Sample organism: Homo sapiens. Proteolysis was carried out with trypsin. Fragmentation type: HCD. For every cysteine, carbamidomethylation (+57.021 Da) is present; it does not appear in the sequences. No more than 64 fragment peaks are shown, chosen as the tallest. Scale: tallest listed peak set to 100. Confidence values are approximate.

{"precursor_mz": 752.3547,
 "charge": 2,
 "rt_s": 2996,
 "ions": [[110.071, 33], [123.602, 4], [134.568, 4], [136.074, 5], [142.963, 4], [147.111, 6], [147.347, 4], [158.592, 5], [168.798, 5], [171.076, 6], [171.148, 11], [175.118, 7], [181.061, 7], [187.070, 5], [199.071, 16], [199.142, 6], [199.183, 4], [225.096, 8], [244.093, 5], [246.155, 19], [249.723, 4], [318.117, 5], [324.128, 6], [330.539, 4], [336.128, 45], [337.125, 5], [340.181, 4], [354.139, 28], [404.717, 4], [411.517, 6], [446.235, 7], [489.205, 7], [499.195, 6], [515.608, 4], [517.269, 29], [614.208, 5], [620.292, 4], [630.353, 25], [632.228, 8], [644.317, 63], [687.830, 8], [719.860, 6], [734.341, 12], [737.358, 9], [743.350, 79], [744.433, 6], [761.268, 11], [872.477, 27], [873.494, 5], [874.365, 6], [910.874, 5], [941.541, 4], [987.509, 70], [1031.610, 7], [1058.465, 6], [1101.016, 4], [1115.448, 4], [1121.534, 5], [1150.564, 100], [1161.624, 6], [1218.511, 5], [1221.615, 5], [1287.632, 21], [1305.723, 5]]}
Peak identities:
175.118: y1
246.155: y2
446.235: y4
517.269: y5
630.353: y6
872.477: y8
987.509: y9
1150.564: y10
1287.632: y11
644.317: y11++
687.830: y12++
354.139: b3
632.228: b5
761.268: b6
1058.465: b9
199.071: b2-H2O
336.128: b3-H2O
499.195: b4-H2O
743.350: parent-H2O++
225.096: int. SH
110.071: immonium H
136.074: immonium Y
Match: (ac)-SSHYDELLAAEAR, probability 99%
Mods: acetylation on the N-terminus | Chemical formula: C64H98N18O24 | Calculated monoisotopic mass: 1502.7001 Da | Explained intensity: 73% | Bond coverage: 11 of 12 | Species: Homo sapiens | Measured neutral mass: 1502.695 Da